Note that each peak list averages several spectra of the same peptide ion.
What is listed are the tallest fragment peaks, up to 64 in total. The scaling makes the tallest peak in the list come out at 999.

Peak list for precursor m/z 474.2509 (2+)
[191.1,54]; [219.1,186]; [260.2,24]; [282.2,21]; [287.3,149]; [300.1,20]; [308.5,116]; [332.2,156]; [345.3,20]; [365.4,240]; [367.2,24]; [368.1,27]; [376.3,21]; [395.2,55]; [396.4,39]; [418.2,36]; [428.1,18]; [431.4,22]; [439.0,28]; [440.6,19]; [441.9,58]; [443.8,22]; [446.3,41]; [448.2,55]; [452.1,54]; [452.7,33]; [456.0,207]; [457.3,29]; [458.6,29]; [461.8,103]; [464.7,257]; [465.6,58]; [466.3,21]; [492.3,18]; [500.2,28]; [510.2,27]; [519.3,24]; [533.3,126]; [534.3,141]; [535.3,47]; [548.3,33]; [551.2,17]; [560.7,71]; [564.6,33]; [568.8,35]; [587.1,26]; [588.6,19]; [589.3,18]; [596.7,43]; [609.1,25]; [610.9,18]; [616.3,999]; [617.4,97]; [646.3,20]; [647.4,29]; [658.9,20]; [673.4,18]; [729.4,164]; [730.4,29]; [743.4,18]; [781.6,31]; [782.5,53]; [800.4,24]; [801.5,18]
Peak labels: {"a2+": 191.1, "b2+": 219.1, "b3+": 332.2, "y7++": 365.4, "y4+": 448.2, "b5+": 500.2, "y5+": 519.3, "y6+": 616.3, "y6+ iso1": 617.4, "y7+": 729.4, "y7+ iso1": 730.4, "y8-H2O+": 782.5, "y8+": 800.4}
Top candidate: FALPAGSER
Confidence: 99%
Elemental formula: C42H66N12O13 | Theoretical neutral mass: 946.4872 Da | Bond coverage: 5 of 8 | Species: Schizosaccharomyces pombe | Stretches of unproven order: G6-R9

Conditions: The sample was taken from Schizosaccharomyces pombe. Fragmented using CID. Low-resolution MS/MS; allow 0.5 m/z on fragment masses.